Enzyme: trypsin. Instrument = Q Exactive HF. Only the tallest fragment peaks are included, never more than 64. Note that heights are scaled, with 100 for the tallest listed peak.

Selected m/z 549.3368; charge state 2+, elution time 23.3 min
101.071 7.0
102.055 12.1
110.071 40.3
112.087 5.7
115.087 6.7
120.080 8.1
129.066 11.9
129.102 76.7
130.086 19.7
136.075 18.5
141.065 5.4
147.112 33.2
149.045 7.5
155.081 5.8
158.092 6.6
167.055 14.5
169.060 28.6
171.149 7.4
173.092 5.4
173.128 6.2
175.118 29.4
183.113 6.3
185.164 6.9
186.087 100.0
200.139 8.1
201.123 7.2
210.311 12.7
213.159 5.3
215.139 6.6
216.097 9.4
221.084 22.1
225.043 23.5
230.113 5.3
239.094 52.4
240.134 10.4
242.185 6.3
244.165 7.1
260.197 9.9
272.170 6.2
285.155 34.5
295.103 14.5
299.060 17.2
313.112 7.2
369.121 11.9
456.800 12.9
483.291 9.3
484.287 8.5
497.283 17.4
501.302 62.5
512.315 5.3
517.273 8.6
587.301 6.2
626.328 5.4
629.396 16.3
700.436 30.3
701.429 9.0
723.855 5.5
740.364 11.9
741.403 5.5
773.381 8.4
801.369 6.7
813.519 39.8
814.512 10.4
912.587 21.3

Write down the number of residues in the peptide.
The peptide is 11 residues long.

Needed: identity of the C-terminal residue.
That is lysine (K).

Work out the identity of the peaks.
y1 (147.112), y2 (260.197), y5 (501.302), y6 (629.396), y7 (700.436), y8 (813.519), y9 (912.587), y9²⁺ (456.800), b2 (186.087), b3 (285.155), y1-H2O (129.102), y1-NH3 (130.086), y2-H2O (242.185), y5-H2O (483.291), y10-NH3²⁺ (512.315), b2-NH3 (169.060), a2 (158.092), internal PG (155.081), internal SI-CO (173.128), internal SI-H2O (183.113), internal VL-CO (185.164), internal AK (200.139), internal SI (201.123), internal VL (213.159), immonium Q (101.071)

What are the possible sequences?
GQVLAKPGSIK
Probability: 0.99

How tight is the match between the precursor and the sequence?
Calc. m/z 549.3375, error -1.3 ppm.

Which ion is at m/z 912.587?
That's y9 at m/z 912.587, in other words the last 9 residues (VLAKPGSIK), charge 1+.